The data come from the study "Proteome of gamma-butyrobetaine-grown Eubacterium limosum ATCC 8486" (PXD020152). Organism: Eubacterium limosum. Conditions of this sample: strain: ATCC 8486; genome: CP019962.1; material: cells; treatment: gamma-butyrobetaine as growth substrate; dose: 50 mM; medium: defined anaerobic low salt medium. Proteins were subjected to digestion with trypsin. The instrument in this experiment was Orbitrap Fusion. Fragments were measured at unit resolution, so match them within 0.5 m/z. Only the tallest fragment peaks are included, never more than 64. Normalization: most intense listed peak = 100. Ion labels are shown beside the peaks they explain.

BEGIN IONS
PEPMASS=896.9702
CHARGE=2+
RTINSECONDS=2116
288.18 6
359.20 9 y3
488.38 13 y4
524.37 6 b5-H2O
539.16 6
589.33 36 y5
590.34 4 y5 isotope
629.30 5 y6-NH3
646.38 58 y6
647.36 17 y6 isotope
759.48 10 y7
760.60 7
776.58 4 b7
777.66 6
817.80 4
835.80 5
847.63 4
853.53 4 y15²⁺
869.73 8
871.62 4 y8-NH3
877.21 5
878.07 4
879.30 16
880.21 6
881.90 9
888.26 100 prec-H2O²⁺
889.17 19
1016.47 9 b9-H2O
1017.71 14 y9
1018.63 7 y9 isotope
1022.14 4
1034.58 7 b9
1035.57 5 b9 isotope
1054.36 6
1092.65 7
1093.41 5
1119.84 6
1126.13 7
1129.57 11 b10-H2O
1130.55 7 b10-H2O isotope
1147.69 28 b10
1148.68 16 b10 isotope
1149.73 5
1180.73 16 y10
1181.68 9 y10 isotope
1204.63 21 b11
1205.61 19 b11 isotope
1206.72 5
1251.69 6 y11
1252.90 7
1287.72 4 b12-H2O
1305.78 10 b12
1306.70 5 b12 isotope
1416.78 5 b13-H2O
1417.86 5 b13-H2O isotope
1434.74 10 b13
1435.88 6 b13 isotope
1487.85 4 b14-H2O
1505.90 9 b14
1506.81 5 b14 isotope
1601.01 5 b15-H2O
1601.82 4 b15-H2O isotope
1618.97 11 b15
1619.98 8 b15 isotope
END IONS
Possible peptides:
- SVEILAYEELGTEALR [0.99]
Chemical formula: C79H129N19O28 | Explained intensity: 77% | Backbone bonds with an ion: 11 of 15 | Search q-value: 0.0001 | Protein: Fe-S-containing hydro-lyase (B2M23_15605, A0AAC9QW79) | Protein positions: 138-153 | Precursor neutral mass: 1791.926 Da | Order not fixed by the main ion series: V2-L5